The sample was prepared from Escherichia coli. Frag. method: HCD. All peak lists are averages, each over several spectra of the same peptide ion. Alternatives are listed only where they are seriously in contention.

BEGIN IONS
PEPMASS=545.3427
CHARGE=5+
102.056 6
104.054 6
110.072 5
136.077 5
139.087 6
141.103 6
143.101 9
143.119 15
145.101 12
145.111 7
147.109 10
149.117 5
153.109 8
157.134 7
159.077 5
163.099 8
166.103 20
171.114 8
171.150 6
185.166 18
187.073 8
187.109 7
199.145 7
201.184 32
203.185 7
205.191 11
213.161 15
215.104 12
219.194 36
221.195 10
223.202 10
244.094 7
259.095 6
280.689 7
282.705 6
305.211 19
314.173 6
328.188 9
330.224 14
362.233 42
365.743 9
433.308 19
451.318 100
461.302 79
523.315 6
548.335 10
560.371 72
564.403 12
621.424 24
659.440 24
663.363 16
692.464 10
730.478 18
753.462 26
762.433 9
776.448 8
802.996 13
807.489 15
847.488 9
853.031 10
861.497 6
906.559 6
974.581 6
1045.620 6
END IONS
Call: [iTRAQ8plex]-GVVVAIDK[iTRAQ8plex]DVVLVDAGLK[iTRAQ8plex] (0.99)
Modifications: an iTRAQ 8-plex tag on the N-terminus, an iTRAQ 8-plex tag on K8 and an iTRAQ 8-plex tag on K18
Theoretical neutral mass: 2721.6772 Da
Source protein: Small ribosomal subunit protein bS1 (rpsA, P0AG67)
Residues the ladder does not order: I6-D9, V11-L12
Labelled peaks:
451.318	y1
564.403	y2
282.705	y2^2
621.424	y3
692.464	y4
807.489	y5
906.559	y6
362.233	b1
461.302	b2
560.371	b3
659.440	b4
730.478	b5
753.462	b9^2
802.996	b10^2
433.308	a2
143.119	int(VA-CO)
159.077	int(DA-CO)
171.114	int(VA)
171.150	int(VV-CO)
185.166	int(VL-CO)
187.073	int(DA)
187.109	int(DV-CO)
199.145	int(VV)
213.161	int(VL)
215.104	int(DV)
244.094	int(DAG)
314.173	int(DVV)
328.188	int(LVD)
548.335	int(DK[iTRAQ8plex])
663.363	int(DK[iTRAQ8plex]D)
762.433	int(DK[iTRAQ8plex]DV)
776.448	int(IDK[iTRAQ8plex]D)
305.211	intact tag